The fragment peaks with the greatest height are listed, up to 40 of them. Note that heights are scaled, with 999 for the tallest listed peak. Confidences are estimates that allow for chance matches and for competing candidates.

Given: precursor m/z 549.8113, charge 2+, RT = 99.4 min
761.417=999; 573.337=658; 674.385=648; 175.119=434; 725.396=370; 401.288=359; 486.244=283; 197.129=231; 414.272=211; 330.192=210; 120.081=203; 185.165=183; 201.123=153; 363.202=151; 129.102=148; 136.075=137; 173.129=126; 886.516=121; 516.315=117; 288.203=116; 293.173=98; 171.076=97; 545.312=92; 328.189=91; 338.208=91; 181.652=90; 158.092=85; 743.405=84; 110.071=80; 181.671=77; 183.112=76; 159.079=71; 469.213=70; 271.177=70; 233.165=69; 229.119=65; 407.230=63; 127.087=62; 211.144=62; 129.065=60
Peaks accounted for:
y(1)+ +R	175.119
y(2)+ +L	288.203
y(3)+ +L	401.288
y(4)+ +D	516.315
y(5)+ +G	573.337
y(6)+ +T	674.385
y(7)+ +S	761.417
b(3)+ +(pyro)-QIL	338.208
y(1)-NH3+	158.092
y(2)-NH3+	271.177
y(7)-H2O+	743.405
b(4)-H2O+	407.230
a(2)+	197.129
internal LS-CO	173.129
internal LS-H2O	183.112
internal LS	201.123
internal DL	229.119
Potential peptides:
1. (pyro)-QILSTGDLLR [very high]
Mods: cyclisation to pyroglutamate on the N-terminus | Calculated monoisotopic mass: 1097.6081 Da | Matched intensity: 59% | Cleavages seen: 7 of 9 | Protein match: Chaperone MoxR1 (moxR1, Q79FN7) | Organism: Mycobacterium tuberculosis

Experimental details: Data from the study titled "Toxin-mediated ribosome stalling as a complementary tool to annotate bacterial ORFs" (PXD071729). Source organism: Mycobacterium tuberculosis H37Rv. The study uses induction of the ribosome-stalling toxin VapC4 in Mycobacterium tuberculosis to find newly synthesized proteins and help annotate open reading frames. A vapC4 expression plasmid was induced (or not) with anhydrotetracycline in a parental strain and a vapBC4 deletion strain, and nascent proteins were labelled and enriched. The peptides result from digestion with trypsin. The mass spectrometer used for acquisition was Orbitrap Eclipse.